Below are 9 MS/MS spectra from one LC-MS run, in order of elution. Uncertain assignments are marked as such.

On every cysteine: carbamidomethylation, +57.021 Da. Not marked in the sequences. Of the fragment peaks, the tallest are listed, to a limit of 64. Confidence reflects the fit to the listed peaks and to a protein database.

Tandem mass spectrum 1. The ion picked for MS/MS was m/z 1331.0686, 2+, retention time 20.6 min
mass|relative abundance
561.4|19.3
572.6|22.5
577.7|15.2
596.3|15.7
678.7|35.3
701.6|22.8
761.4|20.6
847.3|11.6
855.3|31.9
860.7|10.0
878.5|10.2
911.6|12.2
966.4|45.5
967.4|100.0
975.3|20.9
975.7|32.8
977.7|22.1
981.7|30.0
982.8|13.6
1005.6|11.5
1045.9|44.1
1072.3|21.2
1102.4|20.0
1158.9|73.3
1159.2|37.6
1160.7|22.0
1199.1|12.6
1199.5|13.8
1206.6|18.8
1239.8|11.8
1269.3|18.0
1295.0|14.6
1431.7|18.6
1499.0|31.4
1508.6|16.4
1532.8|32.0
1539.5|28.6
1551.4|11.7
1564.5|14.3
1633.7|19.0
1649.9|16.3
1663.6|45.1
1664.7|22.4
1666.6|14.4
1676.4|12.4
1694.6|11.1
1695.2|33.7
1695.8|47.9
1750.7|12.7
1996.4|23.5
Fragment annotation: nothing assigned
Peptide call: no peptide assigned
Observed mass: 2660.123 Da

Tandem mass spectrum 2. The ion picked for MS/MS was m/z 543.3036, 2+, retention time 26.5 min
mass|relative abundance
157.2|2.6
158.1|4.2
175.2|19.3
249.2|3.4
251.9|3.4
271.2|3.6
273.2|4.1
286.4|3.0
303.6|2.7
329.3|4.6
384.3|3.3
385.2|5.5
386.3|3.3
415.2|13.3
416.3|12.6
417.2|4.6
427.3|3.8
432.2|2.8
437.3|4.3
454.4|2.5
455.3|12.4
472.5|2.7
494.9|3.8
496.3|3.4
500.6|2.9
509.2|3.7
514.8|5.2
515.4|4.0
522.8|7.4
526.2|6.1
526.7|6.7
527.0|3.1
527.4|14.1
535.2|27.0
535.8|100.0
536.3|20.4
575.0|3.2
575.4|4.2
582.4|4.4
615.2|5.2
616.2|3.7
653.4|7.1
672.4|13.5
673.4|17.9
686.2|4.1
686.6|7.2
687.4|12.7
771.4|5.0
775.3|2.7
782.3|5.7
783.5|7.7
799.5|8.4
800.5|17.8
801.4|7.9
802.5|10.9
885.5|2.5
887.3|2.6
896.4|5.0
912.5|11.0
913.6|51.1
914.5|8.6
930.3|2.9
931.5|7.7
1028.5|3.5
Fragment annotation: nothing assigned
Peptide call: no confident match
Observed mass: 1084.593 Da

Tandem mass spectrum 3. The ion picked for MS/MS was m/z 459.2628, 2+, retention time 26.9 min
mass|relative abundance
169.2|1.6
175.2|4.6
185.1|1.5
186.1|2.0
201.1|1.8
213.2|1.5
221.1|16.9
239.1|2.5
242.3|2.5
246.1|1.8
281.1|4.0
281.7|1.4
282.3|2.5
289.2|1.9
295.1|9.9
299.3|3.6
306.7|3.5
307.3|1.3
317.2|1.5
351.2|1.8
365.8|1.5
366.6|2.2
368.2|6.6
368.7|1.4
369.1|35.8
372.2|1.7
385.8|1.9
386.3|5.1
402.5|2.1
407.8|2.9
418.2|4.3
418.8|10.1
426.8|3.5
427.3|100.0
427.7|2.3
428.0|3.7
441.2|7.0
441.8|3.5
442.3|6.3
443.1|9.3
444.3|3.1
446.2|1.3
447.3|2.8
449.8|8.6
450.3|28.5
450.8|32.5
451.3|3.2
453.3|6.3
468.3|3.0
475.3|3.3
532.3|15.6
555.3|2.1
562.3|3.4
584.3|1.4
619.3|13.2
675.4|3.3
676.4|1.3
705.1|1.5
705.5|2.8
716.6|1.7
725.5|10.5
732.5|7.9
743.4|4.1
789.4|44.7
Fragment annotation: nothing assigned
Peptide call: unidentified
Observed mass: 916.511 Da

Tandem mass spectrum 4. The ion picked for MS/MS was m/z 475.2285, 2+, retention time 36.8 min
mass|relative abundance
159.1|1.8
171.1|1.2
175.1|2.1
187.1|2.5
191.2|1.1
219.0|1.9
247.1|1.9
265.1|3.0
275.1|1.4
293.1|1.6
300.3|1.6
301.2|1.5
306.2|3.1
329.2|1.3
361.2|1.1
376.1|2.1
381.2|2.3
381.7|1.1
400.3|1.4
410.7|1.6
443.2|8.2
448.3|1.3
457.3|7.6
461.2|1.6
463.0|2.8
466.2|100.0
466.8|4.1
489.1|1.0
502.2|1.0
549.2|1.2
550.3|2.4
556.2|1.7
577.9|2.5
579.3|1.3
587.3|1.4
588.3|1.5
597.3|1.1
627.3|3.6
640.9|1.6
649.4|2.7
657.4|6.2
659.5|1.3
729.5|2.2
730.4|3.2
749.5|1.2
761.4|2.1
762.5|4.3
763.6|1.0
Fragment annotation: nothing assigned
Peptide call: no peptide assigned
Observed mass: 948.442 Da

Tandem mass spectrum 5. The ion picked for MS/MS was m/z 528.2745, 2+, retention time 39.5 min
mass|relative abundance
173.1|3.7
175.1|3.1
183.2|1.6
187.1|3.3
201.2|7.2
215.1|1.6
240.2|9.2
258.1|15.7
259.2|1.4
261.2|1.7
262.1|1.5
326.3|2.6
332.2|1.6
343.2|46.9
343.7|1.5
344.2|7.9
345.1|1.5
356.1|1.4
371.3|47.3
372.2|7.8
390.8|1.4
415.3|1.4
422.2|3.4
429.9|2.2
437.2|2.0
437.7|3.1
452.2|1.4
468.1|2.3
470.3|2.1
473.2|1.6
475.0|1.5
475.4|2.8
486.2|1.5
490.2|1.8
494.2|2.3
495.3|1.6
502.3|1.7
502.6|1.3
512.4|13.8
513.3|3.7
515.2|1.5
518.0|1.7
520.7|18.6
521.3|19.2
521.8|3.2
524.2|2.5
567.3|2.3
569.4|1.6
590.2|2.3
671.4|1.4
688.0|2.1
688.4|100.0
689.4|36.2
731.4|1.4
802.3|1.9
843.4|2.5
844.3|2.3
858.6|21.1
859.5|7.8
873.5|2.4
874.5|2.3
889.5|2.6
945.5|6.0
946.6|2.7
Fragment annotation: nothing assigned
Peptide call: none found
Observed mass: 1054.534 Da

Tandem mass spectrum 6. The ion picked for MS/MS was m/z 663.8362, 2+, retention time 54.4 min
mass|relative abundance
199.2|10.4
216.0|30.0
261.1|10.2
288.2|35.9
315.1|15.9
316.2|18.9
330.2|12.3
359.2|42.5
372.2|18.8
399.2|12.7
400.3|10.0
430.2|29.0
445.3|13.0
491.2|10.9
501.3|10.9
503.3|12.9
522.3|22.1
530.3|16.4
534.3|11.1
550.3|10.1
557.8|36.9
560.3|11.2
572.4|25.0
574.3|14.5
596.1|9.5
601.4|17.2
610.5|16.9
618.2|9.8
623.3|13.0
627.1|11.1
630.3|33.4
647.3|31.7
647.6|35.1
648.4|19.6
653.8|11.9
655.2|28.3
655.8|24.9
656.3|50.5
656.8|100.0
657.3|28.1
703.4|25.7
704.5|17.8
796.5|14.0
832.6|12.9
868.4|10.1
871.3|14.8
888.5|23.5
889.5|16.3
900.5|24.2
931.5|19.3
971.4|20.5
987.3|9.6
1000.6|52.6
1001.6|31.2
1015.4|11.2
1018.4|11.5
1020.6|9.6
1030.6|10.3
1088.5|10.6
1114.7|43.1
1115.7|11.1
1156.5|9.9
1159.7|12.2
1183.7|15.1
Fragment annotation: nothing assigned
Peptide call: none found
Observed mass: 1325.658 Da

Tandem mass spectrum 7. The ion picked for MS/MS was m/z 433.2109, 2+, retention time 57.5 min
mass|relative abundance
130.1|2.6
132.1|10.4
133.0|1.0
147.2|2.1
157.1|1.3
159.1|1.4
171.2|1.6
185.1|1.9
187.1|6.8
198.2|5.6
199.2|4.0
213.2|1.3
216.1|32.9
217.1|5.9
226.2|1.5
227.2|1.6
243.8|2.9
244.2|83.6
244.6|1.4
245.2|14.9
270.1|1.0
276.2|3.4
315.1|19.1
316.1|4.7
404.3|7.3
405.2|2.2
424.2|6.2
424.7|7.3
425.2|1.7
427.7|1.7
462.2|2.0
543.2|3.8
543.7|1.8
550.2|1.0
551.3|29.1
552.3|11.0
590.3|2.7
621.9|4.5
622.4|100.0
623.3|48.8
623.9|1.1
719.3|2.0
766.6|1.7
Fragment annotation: 147.2 -> y1, 276.2 -> y2, 404.3 -> y3, 551.3 -> y4, 622.4 -> y5, 244.2 -> b2, 315.1 -> b3, 462.2 -> b4, 590.3 -> b5, 130.1 -> y1-NH3, 216.1 -> a2, 424.2 -> prec-H2O(2+), 405.2 -> y3 iso1, 552.3 -> y4 iso1, 623.3 -> y5 iso1
Peptide call: GWAFQEK (confidence 90%)
Modified residues: none; Chemical formula: C41H56N10O11; Mass error: -6.6 ppm; Backbone bonds with an ion: 5 of 6; Organism: Prymnesium parvum; Observed mass: 864.407 Da

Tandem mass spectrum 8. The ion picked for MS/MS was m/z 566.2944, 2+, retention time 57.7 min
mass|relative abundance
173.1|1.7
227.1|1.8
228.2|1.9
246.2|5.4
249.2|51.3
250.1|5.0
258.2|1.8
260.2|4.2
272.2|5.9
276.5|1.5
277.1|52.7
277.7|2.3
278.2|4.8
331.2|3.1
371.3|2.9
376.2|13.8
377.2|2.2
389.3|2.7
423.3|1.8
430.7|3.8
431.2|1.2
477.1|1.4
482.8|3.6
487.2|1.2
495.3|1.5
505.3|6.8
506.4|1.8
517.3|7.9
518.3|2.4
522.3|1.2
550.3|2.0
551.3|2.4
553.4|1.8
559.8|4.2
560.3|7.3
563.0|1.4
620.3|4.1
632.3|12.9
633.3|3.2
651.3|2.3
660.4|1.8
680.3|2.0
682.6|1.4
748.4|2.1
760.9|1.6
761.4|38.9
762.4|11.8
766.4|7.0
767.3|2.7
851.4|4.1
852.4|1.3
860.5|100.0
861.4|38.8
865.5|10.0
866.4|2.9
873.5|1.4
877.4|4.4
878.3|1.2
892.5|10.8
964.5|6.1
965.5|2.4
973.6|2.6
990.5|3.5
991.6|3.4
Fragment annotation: nothing assigned
Peptide call: unidentified
Observed mass: 1130.574 Da

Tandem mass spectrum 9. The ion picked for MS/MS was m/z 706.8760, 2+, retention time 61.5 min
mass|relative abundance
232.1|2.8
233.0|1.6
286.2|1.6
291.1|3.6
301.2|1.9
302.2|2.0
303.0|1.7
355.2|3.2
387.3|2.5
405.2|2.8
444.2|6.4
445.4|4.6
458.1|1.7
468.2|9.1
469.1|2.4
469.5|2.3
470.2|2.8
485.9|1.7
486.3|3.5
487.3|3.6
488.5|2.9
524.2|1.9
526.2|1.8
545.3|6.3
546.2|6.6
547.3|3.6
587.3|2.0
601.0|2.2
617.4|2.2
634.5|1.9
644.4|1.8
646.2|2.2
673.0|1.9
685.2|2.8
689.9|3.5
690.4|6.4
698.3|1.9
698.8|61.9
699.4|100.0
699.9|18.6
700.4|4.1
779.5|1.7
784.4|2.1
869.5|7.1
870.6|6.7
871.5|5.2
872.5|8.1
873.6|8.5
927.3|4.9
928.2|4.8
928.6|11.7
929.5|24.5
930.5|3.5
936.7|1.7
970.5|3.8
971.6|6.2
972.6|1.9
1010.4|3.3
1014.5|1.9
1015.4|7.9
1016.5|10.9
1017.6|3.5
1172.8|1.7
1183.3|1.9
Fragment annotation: nothing assigned
Peptide call: unidentified
Observed mass: 1411.737 Da

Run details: Sample species: Prymnesium parvum. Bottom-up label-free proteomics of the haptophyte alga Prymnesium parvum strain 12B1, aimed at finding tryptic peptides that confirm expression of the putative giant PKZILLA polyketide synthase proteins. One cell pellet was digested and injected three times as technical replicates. Sample conditions: strain: 12B1; material: lyophilized cell pellet; extract: tryptic peptides (urea/SDS lysate). Digest: trypsin. These are CID spectra acquired on Orbitrap Fusion. MS2 resolution: low (0.5 m/z tolerance).